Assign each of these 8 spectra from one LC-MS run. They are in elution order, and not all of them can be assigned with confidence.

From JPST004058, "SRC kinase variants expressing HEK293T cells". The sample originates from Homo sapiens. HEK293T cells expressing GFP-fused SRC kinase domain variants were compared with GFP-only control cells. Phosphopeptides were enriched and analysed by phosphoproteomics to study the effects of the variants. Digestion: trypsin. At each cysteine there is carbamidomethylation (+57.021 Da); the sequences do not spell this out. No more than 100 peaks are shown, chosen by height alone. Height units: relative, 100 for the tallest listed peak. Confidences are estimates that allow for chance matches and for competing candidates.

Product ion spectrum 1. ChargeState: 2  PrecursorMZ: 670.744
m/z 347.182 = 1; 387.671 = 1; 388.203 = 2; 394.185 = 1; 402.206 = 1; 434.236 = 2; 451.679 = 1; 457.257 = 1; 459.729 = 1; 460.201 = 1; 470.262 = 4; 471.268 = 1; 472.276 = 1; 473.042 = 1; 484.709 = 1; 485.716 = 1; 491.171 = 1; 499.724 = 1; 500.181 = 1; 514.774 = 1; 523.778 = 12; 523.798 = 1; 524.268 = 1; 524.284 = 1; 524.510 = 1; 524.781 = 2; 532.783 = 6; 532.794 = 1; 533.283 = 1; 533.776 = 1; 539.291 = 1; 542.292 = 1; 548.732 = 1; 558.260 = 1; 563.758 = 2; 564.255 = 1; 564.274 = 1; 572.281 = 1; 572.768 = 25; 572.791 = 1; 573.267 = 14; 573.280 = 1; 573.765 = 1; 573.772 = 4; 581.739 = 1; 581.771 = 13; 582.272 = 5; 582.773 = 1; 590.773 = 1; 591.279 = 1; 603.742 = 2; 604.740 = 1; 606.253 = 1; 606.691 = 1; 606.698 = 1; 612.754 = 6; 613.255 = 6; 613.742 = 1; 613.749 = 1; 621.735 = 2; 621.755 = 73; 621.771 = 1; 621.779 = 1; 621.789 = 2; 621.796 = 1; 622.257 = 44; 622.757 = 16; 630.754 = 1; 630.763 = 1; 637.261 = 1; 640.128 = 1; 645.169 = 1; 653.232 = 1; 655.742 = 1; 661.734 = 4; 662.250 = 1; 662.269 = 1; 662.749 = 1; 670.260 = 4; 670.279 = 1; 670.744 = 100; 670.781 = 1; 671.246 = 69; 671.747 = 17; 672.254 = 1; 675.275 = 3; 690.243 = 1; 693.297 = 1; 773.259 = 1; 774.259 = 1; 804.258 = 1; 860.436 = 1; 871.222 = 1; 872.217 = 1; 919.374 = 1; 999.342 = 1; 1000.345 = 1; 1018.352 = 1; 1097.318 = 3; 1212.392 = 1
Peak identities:
| m/z | ion |
|---|---|
| 470.262 | y4 |
| 637.261 | y5 |
| 804.258 | y6 |
| 871.222 | b6 |
| 1097.318 | b8 |
| 539.291 | y5-H3PO4 |
| 606.253 | b5-H3PO4 |
| 773.259 | b6-H3PO4 |
| 999.342 | b8-H3PO4 |
| 500.181 | b8-H3PO4++ |
| 621.755 | parent-H3PO4++ |
| 661.734 | parent-H2O++ |
| 670.744 | parent++ |
| 471.268 | y4 iso1 |
| 472.276 | y4 iso2 |
| 671.246 | parent++ iso1 |
| 671.747 | parent++ iso2 |
| 672.254 | parent++ iso3 |
| 774.259 | b6-H3PO4 iso1 |
| 872.217 | b6 iso1 |
| 1000.345 | b8-H3PO4 iso1 |
Peptide call: RGS[+79.9663]RS[+79.9663]S[+79.9663]PEPK 70%
Neutral mass: 1339.473 Da

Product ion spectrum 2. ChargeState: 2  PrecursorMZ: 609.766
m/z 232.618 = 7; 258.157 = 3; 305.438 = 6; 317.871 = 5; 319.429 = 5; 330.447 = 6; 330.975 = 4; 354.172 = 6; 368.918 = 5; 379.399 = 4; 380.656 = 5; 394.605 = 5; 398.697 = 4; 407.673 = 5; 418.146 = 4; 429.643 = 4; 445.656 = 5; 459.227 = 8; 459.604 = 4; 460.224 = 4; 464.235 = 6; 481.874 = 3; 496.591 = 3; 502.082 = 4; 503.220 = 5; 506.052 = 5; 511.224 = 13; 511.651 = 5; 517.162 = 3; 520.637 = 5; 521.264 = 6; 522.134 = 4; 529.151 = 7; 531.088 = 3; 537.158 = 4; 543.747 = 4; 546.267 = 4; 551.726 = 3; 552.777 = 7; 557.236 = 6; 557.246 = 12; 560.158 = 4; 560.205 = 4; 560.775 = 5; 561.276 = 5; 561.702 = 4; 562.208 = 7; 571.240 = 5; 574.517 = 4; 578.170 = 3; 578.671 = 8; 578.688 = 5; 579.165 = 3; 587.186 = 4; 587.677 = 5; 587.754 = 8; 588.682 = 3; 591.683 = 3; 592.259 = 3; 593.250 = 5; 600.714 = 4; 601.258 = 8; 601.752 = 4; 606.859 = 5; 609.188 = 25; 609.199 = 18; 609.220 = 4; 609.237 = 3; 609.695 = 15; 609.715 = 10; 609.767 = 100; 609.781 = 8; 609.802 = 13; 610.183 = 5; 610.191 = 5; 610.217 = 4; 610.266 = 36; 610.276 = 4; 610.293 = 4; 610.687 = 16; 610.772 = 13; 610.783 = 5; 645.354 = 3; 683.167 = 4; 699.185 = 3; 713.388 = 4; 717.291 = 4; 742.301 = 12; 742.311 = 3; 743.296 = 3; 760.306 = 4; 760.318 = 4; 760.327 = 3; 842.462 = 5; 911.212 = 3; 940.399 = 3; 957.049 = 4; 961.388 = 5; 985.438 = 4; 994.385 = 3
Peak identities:
| m/z | ion |
|---|---|
| 459.227 | y4 |
| 961.388 | y8 |
| 258.157 | b2 |
| 562.208 | b4 |
| 760.318 | b6 |
| 380.656 | b6++ |
| 985.438 | b8 |
| 557.246 | b9++ |
| 464.235 | b4-H3PO4 |
| 742.301 | b6-H2O |
| 560.775 | parent-H3PO4++ |
| 601.258 | parent-NH3++ |
| 609.767 | parent++ |
| 561.276 | parent-H3PO4++ iso1 |
Peptide call: TRHS[+79.9663]PTPQQS 90%
Modified residues: phosphorylation on S4
Neutral mass: 1217.517 Da

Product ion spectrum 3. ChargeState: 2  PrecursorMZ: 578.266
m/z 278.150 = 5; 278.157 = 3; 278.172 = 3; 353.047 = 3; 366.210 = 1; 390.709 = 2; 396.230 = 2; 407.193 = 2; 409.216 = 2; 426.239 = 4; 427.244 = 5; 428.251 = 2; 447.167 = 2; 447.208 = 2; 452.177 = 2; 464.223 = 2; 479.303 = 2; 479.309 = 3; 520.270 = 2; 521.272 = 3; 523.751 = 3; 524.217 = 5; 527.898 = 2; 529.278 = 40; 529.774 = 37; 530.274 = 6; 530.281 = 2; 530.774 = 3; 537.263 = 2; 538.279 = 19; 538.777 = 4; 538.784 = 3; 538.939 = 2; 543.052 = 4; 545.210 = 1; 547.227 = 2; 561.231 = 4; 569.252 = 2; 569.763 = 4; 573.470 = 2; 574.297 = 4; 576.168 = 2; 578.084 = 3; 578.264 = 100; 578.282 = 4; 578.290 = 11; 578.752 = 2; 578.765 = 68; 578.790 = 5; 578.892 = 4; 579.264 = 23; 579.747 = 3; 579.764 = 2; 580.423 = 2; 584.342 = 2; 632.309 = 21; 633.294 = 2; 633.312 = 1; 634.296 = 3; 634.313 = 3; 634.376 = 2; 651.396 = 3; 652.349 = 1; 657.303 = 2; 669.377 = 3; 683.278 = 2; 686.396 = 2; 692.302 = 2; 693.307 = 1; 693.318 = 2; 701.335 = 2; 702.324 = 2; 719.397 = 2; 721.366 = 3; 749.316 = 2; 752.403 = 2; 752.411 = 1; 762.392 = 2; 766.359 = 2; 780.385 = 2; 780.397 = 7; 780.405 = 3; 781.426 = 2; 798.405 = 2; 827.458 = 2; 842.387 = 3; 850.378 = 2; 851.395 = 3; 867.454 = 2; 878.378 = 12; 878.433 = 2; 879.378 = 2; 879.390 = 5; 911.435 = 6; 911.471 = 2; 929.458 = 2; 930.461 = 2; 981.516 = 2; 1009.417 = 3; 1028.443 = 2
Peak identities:
| m/z | ion |
|---|---|
| 278.150 | y2 |
| 407.193 | y3 |
| 464.223 | y4 |
| 632.309 | y6 |
| 524.217 | b4 |
| 692.302 | b6 |
| 878.378 | b8 |
| 1009.417 | b9 |
| 701.335 | y7-H3PO4 |
| 426.239 | b4-H3PO4 |
| 780.397 | b8-H3PO4 |
| 390.709 | b8-H3PO4++ |
| 911.435 | b9-H3PO4 |
| 850.378 | a8 |
| 529.278 | parent-H3PO4++ |
| 569.252 | parent-H2O++ |
| 578.264 | parent++ |
| 633.312 | y6 iso1 |
| 693.307 | b6 iso1 |
| 879.378 | b8 iso1 |
Peptide call: SRLS[+79.9663]PAGEMK 90%; or S[+79.9663]RLSPAGEMK 10%
Modified residues: phosphorylation on S4
Neutral mass: 1154.517 Da

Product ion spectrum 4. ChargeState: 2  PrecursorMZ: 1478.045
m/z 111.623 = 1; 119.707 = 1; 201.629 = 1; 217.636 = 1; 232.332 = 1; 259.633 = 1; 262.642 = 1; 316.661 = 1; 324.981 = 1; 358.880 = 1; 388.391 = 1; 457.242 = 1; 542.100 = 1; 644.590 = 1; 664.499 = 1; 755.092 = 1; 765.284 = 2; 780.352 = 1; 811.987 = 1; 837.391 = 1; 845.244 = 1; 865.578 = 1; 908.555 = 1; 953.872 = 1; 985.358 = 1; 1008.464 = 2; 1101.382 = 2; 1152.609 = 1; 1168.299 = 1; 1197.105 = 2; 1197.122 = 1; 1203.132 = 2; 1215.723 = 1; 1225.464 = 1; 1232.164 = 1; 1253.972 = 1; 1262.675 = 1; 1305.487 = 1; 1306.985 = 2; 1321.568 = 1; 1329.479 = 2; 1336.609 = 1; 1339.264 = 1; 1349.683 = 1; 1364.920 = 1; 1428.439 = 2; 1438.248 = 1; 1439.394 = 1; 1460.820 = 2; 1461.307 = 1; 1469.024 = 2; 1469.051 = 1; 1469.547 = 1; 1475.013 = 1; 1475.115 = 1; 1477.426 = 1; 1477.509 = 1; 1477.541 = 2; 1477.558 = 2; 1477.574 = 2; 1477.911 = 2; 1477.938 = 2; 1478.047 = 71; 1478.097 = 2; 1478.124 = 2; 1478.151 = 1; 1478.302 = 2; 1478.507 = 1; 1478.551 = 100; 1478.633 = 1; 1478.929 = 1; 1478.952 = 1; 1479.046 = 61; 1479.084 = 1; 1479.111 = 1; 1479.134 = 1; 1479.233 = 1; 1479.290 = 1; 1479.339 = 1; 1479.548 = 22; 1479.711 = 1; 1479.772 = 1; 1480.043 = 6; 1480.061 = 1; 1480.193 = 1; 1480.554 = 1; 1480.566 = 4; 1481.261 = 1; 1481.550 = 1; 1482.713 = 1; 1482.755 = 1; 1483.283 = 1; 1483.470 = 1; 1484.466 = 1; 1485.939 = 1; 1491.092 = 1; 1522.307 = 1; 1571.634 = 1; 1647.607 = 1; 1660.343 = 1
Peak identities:
| m/z | ion |
|---|---|
| 837.391 | y9 |
| 1008.464 | y12 |
| 1571.634 | y18 |
| 1225.464 | y26++ |
| 1253.972 | y27++ |
| 765.284 | b10 |
| 1469.051 | parent-H2O++ |
| 1469.547 | parent-H2O++ iso1 |
Peptide call: GGGGYGGSGDGY[+79.9663]N[+0.9840]GFGNDGGYGGGGPGYSGGSR 55%
Neutral mass: 2954.075 Da

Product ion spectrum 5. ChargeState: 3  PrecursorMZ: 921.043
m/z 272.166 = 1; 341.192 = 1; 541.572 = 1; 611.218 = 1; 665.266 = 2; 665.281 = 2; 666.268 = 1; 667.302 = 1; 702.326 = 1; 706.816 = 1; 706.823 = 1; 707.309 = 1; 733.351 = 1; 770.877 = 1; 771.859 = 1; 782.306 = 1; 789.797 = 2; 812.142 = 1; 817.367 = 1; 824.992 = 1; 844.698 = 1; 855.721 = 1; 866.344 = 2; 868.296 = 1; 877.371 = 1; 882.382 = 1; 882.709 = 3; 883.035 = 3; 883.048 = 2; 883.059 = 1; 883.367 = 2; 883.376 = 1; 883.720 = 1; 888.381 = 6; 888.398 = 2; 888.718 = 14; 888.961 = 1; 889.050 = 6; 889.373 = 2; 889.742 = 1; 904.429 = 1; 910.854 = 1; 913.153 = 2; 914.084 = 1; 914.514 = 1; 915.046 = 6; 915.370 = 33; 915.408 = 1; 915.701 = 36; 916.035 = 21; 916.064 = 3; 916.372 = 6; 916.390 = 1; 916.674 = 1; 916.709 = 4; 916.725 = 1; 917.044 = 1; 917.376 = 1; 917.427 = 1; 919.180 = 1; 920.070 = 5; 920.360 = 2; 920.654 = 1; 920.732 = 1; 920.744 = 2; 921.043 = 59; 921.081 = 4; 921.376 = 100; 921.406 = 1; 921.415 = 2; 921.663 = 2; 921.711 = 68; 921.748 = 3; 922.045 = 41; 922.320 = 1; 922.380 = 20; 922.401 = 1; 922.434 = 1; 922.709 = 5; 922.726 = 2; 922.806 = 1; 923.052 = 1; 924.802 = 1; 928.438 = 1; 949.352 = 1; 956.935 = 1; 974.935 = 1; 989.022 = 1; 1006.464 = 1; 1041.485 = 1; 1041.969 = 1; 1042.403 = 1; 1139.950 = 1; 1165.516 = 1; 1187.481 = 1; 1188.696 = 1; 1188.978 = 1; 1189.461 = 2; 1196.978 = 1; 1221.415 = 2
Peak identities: -
Peptide call: no peptide assigned
Neutral mass: 2760.107 Da

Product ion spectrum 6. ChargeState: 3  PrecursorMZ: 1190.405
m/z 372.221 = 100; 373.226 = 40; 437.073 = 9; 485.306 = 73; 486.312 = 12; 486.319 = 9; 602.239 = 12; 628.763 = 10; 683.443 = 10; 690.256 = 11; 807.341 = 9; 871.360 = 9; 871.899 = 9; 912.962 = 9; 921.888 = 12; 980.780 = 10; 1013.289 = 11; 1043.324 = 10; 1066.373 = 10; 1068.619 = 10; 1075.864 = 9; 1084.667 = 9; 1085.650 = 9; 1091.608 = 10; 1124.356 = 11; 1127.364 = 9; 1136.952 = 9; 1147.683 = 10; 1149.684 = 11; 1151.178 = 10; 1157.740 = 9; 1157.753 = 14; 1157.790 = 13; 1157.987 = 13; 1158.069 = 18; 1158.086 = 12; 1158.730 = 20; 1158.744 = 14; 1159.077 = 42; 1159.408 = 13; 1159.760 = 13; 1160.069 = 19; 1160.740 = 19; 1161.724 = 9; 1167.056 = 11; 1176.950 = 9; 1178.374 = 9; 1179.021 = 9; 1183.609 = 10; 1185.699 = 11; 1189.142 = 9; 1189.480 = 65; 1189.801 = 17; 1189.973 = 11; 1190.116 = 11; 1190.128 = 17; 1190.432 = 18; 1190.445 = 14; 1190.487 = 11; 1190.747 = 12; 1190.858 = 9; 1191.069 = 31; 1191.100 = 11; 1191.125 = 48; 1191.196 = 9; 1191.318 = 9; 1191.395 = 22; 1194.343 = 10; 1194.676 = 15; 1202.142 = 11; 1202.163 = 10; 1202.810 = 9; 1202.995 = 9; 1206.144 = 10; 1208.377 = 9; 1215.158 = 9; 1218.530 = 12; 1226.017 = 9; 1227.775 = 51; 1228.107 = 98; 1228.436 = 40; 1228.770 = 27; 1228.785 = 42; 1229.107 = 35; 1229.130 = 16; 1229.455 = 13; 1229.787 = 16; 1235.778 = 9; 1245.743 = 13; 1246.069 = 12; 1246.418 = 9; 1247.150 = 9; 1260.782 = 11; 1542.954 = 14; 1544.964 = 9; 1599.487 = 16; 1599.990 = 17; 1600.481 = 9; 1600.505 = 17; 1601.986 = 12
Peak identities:
| m/z | ion |
|---|---|
| 372.221 | y3 |
| 485.306 | y4 |
| 683.443 | y6 |
| 602.239 | b5 |
| 1013.289 | b8 |
| 1157.740 | parent-H3PO4+++ |
| 373.226 | y3 iso1 |
| 486.312 | y4 iso1 |
Peptide call: EVEEDS[+79.9663]EDEEM[+15.9949]SEDEEDDS[+79.9663]S[+79.9663]GEEVVIPQK 30%; or EVEEDS[+79.9663]EDEEM[+15.9949]S[+79.9663]EDEEDDS[+79.9663]SGEEVVIPQK 10%; or EVEEDS[+79.9663]EDEEM[+15.9949]S[+79.9663]EDEEDDSS[+79.9663]GEEVVIPQK 10%; or EVEEDSEDEEM[+15.9949]S[+79.9663]EDEEDDS[+79.9663]S[+79.9663]GEEVVIPQK 5%
Neutral mass: 3568.193 Da

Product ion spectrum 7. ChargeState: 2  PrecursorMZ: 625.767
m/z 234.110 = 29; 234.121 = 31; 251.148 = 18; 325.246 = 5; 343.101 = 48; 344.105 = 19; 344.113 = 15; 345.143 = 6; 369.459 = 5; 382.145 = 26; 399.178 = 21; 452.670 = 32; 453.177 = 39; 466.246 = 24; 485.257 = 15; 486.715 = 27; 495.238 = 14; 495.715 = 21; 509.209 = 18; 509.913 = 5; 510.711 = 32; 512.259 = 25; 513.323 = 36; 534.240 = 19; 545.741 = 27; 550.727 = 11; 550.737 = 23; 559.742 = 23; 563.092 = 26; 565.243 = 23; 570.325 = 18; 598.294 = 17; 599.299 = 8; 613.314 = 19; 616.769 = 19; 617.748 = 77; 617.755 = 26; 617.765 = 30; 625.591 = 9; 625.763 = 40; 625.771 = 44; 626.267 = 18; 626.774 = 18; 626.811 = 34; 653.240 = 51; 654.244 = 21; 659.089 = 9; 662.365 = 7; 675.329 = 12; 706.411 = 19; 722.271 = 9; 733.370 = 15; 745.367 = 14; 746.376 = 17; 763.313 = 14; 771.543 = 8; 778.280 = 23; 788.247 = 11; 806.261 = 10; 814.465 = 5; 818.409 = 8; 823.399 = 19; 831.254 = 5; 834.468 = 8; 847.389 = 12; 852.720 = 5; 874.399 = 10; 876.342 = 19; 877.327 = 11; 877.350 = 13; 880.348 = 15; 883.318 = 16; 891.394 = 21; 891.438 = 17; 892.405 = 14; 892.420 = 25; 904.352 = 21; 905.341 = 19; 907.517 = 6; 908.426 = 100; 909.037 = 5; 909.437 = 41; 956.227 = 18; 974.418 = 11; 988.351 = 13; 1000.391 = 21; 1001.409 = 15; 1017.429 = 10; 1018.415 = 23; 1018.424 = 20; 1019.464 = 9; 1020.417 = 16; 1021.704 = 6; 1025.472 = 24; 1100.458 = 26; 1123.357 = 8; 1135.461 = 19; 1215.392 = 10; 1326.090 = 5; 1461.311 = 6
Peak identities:
| m/z | ion |
|---|---|
| 234.110 | y2 |
| 598.294 | y5 |
| 745.367 | y6 |
| 908.426 | y7 |
| 343.101 | b2 |
| 653.240 | b4 |
| 904.352 | b6 |
| 452.670 | b6++ |
| 1017.429 | b7 |
| 509.209 | b7++ |
| 559.742 | b8++ |
| 466.246 | y4-H2O |
| 234.121 | y4-NH3++ |
| 891.394 | y7-NH3 |
| 1000.391 | b7-NH3 |
| 1100.458 | b8-H2O |
| 550.737 | b8-H2O++ |
| 616.769 | parent-H2O++ |
| 625.771 | parent++ |
| 399.178 | internal FNH |
| 344.105 | b2 iso1 |
| 599.299 | y5 iso1 |
| 626.267 | parent++ iso1 |
| 626.774 | parent++ iso2 |
| 654.244 | b4 iso1 |
| 892.405 | y7-NH3 iso1 |
| 909.437 | y7 iso1 |
Peptide call: VY[+79.9663]YFNHITN 98%
Modified residues: phosphorylation on Y2
Neutral mass: 1249.519 Da

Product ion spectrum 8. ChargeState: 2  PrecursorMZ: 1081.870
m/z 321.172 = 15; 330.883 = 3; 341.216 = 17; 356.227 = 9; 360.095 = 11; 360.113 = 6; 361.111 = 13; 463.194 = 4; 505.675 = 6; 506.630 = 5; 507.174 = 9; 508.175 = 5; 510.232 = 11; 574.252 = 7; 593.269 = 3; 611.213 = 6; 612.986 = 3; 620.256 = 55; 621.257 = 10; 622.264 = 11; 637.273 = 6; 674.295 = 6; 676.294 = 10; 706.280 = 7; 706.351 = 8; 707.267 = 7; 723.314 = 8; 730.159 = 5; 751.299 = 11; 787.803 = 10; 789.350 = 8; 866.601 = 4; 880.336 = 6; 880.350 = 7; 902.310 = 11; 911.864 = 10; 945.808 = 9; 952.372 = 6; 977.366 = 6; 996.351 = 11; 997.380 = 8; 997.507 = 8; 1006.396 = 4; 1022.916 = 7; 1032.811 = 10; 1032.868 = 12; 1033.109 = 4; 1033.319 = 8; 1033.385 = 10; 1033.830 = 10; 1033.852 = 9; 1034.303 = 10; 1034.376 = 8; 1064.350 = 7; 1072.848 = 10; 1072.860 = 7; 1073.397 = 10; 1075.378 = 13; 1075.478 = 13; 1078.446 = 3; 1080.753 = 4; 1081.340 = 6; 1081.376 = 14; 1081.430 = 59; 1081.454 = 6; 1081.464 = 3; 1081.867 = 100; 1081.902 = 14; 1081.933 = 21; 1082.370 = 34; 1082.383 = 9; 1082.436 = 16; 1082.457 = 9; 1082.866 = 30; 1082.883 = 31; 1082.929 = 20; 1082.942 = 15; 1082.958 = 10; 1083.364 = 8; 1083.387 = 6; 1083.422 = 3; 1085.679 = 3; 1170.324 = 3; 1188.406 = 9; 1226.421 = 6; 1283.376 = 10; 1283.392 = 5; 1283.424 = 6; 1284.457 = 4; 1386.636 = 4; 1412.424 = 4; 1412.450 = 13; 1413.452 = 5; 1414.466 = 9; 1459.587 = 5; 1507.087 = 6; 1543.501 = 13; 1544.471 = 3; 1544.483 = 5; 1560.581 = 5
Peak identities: -
Peptide call: no reliable match
Neutral mass: 2161.725 Da